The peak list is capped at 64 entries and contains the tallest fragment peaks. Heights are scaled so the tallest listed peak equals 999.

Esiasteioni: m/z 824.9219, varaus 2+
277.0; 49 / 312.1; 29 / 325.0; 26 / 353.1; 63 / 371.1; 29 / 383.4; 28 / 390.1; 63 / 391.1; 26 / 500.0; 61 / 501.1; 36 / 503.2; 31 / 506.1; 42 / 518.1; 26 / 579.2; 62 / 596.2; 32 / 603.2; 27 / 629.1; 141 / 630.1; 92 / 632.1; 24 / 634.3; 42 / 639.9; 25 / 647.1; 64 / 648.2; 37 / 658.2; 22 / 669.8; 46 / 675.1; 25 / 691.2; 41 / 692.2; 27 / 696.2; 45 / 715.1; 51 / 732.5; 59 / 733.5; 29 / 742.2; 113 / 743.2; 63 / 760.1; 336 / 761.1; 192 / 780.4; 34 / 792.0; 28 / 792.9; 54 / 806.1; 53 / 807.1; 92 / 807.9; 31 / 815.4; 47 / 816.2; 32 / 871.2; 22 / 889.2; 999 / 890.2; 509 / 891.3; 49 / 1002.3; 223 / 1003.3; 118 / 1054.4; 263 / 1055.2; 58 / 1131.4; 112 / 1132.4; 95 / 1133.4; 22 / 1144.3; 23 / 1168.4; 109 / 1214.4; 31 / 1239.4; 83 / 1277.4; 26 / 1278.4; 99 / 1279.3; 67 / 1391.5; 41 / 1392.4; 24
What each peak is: 353.1 b3-H2O | 371.1 b3 | 500.0 b4-H2O | 506.1 y4 | 518.1 b4 | 629.1 b5-H2O | 647.1 b5 | 691.2 y7 | 696.2 y13²⁺ | 742.2 b6-H2O | 760.1 b6 | 761.1 b6 13C | 871.2 y9-H2O | 889.2 y9 | 890.2 y9 13C | 1002.3 y10 | 1003.3 y10 13C | 1054.4 b10-H2O | 1131.4 y11 | 1132.4 y11 13C | 1214.4 b12 | 1278.4 y12 | 1279.3 y12 13C | 1391.5 y13 | 1392.4 y13 13C
Leading candidate: EQIFELPTGGAAIM[Oxidation]R, 99%
Modifications: oxidation on M14; Chemical formula: C72H117N19O23S; Monoisotopic mass: 1647.8290 Da; Error: +0.1 ppm; Cleavages seen: 8 of 14; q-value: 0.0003; Neutral mass: 1647.829 Da

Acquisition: Sample from Ceratopteris richardii. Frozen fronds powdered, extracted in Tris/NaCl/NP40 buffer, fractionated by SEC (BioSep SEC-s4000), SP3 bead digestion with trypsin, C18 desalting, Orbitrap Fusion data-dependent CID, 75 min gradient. Conditions of this sample: run type: fraction series; material: frond extract; extract: native extract, size exclusion chromatography. Protein digestion was performed with trypsin. Which instrument? Orbitrap Fusion. Expect fragment mass errors of up to 0.5 m/z.